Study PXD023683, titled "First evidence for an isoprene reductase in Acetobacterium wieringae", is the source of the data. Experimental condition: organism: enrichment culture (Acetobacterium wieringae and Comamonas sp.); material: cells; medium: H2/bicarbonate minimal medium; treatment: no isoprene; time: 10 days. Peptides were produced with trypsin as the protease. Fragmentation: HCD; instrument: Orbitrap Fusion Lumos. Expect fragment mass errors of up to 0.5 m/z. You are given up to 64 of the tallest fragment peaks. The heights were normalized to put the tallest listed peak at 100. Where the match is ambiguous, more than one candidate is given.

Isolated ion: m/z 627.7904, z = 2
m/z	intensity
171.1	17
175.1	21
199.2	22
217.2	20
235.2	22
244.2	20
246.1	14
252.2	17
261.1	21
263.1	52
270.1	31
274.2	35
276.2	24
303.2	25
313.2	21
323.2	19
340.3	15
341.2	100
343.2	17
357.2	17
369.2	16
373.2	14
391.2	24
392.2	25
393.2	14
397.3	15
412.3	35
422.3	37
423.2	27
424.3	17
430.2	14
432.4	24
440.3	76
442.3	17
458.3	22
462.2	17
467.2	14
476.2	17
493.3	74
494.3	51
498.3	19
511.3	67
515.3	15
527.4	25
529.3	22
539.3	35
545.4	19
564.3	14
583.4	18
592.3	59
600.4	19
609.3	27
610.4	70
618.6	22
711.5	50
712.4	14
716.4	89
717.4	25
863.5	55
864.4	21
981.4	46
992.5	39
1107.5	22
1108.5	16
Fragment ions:
175.1	y1
246.1	y2
303.2	y3
716.4	y7
863.5	y8
992.5	y9
1107.5	y10
263.1	b2
392.2	b3
539.3	b4
235.2	a2
511.3	a4
432.4	y4 or y8 2+
545.4	y5 or y10-H2O 2+
717.4	y7 M+1
864.4	y8 M+1
1108.5	y10 M+1
Proposed peptide: FDEFGNLEGAR 0.99
PTMs: none
Backbone bonds with an ion: 7 of 10
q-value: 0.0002
Neutral mass: 1253.566 Da